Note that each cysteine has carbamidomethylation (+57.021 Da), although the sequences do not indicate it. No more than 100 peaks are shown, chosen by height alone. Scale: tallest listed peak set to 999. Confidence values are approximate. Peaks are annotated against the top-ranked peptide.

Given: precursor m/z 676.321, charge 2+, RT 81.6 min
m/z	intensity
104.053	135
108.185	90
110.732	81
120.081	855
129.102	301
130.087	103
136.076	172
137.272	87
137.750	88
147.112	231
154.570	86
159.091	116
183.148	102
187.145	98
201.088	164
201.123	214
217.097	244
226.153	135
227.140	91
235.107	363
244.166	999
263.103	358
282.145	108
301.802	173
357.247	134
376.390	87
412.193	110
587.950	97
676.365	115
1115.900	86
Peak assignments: 147.112 is y1 | 244.166 is y2 | 357.247 is y3 | 263.103 is b2 | 129.102 is y1-H2O | 130.087 is y1-NH3 | 226.153 is y2-H2O | 227.140 is y2-NH3 | 235.107 is a2 | 104.053 is immonium M | 120.081 is immonium F | 159.091 is immonium W
Top candidate: FDMDNWSVIPK
Match probability: 90%
Modified residues: none | Calculated monoisotopic mass: 1350.6278 Da | Backbone bonds with an ion: 4 of 10 | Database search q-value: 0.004 | Neutral mass: 1350.627 Da | Order not shown by the fragments: F1-D2, M3-V8

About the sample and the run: Organisms in this study: Bos taurus and Mus musculus. Sample conditions: material: retina serial section; section number: 3. Proteins were proteolysed with trypsin. Fragment spectra were generated by HCD and measured on Q Exactive HF.